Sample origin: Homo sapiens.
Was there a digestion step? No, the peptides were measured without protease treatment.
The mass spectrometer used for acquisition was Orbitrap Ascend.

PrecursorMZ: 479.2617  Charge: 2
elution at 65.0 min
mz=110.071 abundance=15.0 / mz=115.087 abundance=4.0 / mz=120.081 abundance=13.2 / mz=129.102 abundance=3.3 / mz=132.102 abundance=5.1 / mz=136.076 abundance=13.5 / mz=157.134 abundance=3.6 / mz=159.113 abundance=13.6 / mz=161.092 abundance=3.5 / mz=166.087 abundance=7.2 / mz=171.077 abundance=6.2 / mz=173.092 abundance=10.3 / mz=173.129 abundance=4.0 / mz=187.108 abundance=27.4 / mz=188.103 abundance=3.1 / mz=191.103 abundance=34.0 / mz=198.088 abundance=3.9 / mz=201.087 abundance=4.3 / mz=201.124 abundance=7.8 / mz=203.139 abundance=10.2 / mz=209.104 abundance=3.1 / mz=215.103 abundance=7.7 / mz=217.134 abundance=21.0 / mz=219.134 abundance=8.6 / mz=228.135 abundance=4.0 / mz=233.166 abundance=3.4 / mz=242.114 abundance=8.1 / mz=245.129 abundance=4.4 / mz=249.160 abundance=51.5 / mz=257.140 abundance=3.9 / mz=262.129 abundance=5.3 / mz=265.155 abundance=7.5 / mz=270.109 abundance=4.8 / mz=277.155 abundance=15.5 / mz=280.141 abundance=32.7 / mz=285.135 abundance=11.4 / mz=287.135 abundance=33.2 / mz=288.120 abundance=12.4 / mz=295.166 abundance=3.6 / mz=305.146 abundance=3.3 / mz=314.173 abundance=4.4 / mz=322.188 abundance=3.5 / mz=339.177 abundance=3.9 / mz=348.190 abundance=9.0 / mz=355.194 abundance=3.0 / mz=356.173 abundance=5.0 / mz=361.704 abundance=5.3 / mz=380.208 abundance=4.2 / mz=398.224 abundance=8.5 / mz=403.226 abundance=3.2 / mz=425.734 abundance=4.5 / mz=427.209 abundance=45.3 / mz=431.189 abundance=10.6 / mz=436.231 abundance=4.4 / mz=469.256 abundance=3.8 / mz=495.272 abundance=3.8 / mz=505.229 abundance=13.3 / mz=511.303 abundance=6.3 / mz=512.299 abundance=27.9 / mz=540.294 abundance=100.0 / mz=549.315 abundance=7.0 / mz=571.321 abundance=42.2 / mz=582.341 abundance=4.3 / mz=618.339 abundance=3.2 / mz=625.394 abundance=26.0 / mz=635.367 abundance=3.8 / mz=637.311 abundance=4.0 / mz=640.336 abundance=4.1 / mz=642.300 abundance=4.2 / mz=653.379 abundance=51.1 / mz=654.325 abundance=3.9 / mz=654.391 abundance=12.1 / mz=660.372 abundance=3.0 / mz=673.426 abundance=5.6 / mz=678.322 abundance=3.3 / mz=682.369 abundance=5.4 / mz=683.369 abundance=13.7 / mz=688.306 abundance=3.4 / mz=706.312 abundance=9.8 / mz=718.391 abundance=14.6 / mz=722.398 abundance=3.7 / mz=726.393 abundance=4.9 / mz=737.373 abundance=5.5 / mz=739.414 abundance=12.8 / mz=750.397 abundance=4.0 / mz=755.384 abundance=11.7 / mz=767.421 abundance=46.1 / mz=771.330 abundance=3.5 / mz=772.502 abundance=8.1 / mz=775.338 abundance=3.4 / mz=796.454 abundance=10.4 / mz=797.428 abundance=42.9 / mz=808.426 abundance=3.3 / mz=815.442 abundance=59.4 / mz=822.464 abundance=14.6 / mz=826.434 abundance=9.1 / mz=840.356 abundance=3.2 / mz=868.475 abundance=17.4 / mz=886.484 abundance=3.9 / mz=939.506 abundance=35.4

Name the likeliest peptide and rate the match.
AAHFLINTA
Estimated confidence: very high, 99%

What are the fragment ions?
540.294 -> b5, 815.442 -> y7, 653.379 -> b6, 767.421 -> b7, 427.209 -> b4, 797.428 -> y7-H2O, 191.103 -> y2, 287.135 -> y3-H2O, 280.141 -> b3, 512.299 -> a5, 868.475 -> b8, 110.071 -> imm H, 120.081 -> imm F, 288.120 -> y3-NH3, 285.135 -> int(HF), 173.092 -> y2-H2O, 511.303 -> int(HFLI), 262.129 -> b3-H2O, 356.173 -> int(AHF), 425.734 -> b8-H2O(2+), 115.087 -> a2, 228.135 -> int(IN), 750.397 -> b7-NH3, 257.140 -> int(HF-CO), 886.484 -> y8, 635.367 -> b6-H2O, 469.256 -> int(AHFL), 305.146 -> y3, 209.104 -> int(AH), 660.372 -> y6-H2O